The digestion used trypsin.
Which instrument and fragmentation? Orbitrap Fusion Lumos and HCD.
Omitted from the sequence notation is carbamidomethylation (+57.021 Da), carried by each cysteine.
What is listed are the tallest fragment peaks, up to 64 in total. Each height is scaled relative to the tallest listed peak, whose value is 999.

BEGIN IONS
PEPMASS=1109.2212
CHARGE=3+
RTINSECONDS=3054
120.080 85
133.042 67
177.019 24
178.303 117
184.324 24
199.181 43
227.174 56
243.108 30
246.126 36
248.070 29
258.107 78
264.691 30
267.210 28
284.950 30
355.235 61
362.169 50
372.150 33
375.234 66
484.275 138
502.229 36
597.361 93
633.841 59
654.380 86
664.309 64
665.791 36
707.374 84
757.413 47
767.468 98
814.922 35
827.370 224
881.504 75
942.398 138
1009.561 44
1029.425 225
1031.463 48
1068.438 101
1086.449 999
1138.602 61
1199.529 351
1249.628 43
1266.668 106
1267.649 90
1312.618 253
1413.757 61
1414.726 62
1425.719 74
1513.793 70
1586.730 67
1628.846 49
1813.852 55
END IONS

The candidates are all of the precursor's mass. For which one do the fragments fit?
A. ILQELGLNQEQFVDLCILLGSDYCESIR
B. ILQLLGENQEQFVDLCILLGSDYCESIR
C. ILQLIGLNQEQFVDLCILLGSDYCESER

A, sequence ILQELGLNQEQFVDLCILLGSDYCESIR.

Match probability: 99%
Peaks accounted for: 120.080 (immonium F); 133.042 (immonium C(cam)); 199.181 (a2); 227.174 (b2); 243.108 (internal NQ); 258.107 (internal QE); 355.235 (b3); 362.169 (internal FVD); 372.150 (internal NQE); 375.234 (y3); 484.275 (b4); 502.229 (internal DLCI); 597.361 (b5); 654.380 (b6); 664.309 (y5); 767.468 (b7); 827.370 (y6); 881.504 (b8); 942.398 (y7); 1009.561 (b9); 1029.425 (y8); 1068.438 (y9-H2O); 1086.449 (y9); 1138.602 (b10); 1199.529 (y10); 1249.628 (b11-NH3); 1266.668 (b11); 1312.618 (y11); 1413.757 (b12); 1425.719 (y12); 1813.852 (y15)